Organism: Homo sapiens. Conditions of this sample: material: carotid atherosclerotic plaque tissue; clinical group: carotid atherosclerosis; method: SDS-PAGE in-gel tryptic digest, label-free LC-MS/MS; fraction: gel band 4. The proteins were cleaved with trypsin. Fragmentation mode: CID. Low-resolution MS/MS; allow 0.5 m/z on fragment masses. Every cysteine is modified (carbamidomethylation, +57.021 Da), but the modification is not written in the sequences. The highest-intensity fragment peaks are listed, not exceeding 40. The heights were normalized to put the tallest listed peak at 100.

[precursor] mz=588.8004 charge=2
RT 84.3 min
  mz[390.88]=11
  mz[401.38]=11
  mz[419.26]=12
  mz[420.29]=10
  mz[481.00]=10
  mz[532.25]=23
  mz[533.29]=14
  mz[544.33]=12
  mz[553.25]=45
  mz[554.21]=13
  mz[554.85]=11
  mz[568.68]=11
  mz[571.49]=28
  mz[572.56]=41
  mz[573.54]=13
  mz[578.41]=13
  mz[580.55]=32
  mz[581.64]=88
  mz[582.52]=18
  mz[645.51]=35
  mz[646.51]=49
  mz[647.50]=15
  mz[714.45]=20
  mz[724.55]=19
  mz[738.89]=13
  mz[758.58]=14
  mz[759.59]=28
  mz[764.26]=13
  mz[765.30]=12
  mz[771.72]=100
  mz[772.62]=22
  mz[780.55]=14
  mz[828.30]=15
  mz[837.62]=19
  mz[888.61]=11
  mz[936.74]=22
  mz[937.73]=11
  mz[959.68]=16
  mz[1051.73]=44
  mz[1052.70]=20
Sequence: MSAEIN[Deamidated]EIIR [30%]
Precursor neutral mass: 1175.586 Da
Identified fragments: 401.38: y3, 419.26: b4, 532.25: b5, 645.51: y5, 758.58: y6